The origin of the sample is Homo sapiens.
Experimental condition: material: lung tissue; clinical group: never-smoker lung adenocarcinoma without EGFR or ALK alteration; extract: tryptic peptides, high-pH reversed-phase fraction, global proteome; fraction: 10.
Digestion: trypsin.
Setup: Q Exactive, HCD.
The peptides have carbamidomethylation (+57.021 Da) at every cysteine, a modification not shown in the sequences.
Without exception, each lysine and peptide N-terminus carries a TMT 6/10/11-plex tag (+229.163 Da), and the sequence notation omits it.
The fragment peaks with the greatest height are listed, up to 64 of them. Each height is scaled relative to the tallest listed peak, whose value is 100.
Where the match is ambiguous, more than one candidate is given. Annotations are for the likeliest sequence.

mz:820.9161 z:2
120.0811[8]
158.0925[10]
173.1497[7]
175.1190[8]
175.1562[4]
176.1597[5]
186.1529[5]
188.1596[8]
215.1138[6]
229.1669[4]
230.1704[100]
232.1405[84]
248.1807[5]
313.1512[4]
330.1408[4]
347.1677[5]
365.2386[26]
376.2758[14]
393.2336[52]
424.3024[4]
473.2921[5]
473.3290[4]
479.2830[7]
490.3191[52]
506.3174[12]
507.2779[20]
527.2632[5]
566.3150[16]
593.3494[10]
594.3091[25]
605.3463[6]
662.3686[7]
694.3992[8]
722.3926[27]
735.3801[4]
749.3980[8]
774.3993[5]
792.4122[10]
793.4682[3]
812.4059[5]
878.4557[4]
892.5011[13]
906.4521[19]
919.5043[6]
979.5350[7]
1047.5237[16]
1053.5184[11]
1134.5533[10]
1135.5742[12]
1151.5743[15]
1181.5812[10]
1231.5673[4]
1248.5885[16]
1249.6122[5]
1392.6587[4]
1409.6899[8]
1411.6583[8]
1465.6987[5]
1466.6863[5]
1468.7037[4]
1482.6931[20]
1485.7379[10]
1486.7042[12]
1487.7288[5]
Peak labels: 175.1190 y1, 232.1405 y2, 347.1677 y3, 735.3801 y6, 1047.5237 y9, 1134.5533 y10, 1248.5885 y11, 393.2336 b1, 507.2779 b2, 594.3091 b3, 792.4122 b5, 906.4521 b6, 1053.5184 b7, 1181.5812 b8, 1409.6899 b10, 158.0925 y1-NH3, 215.1138 y2-NH3, 330.1408 y3-NH3, 1231.5673 y11-NH3, 774.3993 b5-H2O, 1392.6587 b10-NH3, 365.2386 a1, 479.2830 a2, 566.3150 a3, 878.4557 a6, 812.4059 prec-NH3++, 313.1512 int. PTN, 120.0811 F immonium, 230.1704 cleaved tag
Suggested sequence: YNSPTNFQIDGR 99%
Modifications: only the fixed ones; Chemical formula: C69[13C]4H110N19[15N]O23; Calculated monoisotopic mass: 1639.8157 Da; Precursor error: +1.2 ppm; Intensity explained: 60%; Bonds covered: 10 of 11; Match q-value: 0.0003; From protein: Interferon-induced protein 44 (IFI44, Q8TCB0); Location: 108-119; Species: Homo sapiens; Observed mass: 1639.818 Da; Order not shown by the fragments: P4-T5